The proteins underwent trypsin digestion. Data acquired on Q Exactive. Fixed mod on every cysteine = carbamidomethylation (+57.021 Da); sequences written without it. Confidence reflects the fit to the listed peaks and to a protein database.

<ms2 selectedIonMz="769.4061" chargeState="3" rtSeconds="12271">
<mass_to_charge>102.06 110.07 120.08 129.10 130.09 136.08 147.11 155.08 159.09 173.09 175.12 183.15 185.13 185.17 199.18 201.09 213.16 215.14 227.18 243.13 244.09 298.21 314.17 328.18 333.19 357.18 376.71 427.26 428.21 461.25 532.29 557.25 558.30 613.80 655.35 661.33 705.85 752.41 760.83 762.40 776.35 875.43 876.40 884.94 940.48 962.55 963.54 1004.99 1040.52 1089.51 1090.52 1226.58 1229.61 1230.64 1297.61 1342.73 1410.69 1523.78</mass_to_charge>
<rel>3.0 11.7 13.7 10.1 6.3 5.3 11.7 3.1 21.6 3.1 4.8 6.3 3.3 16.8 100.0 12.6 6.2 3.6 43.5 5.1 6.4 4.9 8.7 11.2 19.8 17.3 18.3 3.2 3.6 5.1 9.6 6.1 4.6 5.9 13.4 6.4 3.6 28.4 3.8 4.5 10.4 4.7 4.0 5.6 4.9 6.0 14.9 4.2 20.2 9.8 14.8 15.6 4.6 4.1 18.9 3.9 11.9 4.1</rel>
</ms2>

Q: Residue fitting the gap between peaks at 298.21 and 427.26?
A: Peak-to-peak difference 129.05; matches glutamate (E), residue mass 129.04.

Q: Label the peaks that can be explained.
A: 147.11 (y1+) | 333.19 (y2+) | 461.25 (y4+) | 532.29 (y5+) | 661.33 (y6+) | 776.35 (y7+) | 875.43 (y8+) | 1089.51 (y10+) | 1226.58 (y11+) | 613.80 (y11++) | 1297.61 (y12+) | 1410.69 (y13+) | 705.85 (y13++) | 1523.78 (y14+) | 762.40 (y14++) | 940.48 (y17++) | 1004.99 (y18++) | 1040.52 (y19++) | 227.18 (b2+) | 298.21 (b3+) | 427.26 (b4+) | 129.10 (y1-H2O+) | 130.09 (y1-NH3+) | 199.18 (a2+) | 173.09 (AE-CO internal) | 185.13 (IA internal) | 201.09 (AE internal) | 215.14 (EL-CO internal) | 243.13 (EL internal) | 244.09 (NE internal) | 314.17 (IAE internal) | 357.18 (ELN internal) | 102.06 (immonium E) | 110.07 (immonium H) | 159.09 (immonium W)

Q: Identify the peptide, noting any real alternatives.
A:
1. LIAELNEILAHDVVDEAGAWK (confidence 0.99)

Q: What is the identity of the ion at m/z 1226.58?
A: Identity of m/z 1226.58: y11+ - the last 11 residues (HDVVDEAGAWK), charge 1+.

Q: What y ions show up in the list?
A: y1, y2, y4, y5, y6, y7, y8, y10, y11, y12, y13, y14, y17, y18 and y19.